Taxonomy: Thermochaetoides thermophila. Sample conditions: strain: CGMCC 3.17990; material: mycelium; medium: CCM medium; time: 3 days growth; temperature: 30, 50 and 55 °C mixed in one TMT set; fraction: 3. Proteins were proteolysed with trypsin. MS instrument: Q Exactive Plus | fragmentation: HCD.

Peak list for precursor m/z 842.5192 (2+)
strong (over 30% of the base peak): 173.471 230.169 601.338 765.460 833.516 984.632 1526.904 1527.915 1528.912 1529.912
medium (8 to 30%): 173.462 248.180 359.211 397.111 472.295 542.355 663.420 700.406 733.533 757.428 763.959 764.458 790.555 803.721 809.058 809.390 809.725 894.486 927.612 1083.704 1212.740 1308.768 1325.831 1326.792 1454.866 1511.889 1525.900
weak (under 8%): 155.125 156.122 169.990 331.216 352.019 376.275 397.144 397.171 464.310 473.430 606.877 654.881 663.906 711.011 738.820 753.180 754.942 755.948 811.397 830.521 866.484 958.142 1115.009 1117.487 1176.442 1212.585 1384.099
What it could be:
- [TMT6plex]-EIEVGHGK[TMT6plex]K[TMT6plex] (confidence 99%)
Formula: C67[13C]12H133N16[15N]3O20
Calculated mass: 1683.0288 Da
Precursor error: -2.9 ppm
Share of listed intensity explained: 43%
From protein: 40S ribosomal protein S7 (CTHT_0021240, G0S8C4)
Position in protein: 54-62
Measured neutral mass: 1683.024 Da
Residues whose order the peaks leave open: none
Fragment assignments: 376.275 = y1; 733.533 = y2; 790.555 = y3; 927.612 = y4; 464.310 = y4^2+; 984.632 = y5; 1083.704 = y6; 542.355 = y6^2+; 1212.740 = y7; 606.877 = y7^2+; 1325.831 = y8; 663.420 = y8^2+; 359.211 = b1; 472.295 = b2; 601.338 = b3; 700.406 = b4; 757.428 = b5; 894.486 = b6; 1308.768 = b8; 654.881 = b8^2+; 331.216 = a1; 833.516 = p-H2O^2+; 230.169 = cleaved tag